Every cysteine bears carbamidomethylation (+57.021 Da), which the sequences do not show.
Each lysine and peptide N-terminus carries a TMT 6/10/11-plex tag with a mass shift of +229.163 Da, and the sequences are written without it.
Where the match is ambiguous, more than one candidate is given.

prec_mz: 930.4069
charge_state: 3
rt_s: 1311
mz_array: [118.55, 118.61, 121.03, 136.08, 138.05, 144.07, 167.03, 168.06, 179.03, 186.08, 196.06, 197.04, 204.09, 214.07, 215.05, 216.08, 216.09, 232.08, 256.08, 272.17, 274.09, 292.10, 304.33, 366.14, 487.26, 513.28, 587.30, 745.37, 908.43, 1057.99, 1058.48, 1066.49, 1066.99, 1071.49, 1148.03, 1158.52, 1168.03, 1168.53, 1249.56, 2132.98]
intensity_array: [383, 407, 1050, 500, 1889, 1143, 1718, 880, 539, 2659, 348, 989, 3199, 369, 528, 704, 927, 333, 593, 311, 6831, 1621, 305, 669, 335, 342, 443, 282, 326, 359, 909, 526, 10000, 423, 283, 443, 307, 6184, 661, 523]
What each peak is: y4 = 487.26, b3 = 587.30, b5 = 745.37, b6 = 908.43, b7 = 1071.49, b8 = 1158.52, HexNAc fragment oxonium = 138.05, HexNAc fragment oxonium = 144.07, HexNAc-2H2O oxonium = 168.06, HexNAc-H2O oxonium = 186.08, HexNAc oxonium = 204.09, NeuAc-H2O oxonium = 274.09, NeuAc oxonium = 292.10, HexHexNAc oxonium = 366.14, Y0^2+ = 1066.99, Y1^2+ = 1168.53, Y0 = 2132.98, Imm-Y = 136.08
Sequence: NNEGTYYSPNYNPQSR + O-linked sugar of composition HexNAc1Hex1NeuAc1 (+656.228 Da) (site open)
Conf.: good
Neutral mass: 2788.199 Da

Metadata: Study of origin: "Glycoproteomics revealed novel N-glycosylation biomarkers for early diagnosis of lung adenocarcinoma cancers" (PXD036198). The origin of the sample is Homo sapiens. Recorded for this sample: material: blood plasma; extract: HILIC-enriched N-glycopeptides, deglycosylated with PNGase F; mixed groups: stage I lung adenocarcinoma and healthy controls. The protease used was trypsin. Fragmentation: HCD; instrument: Q Exactive HF.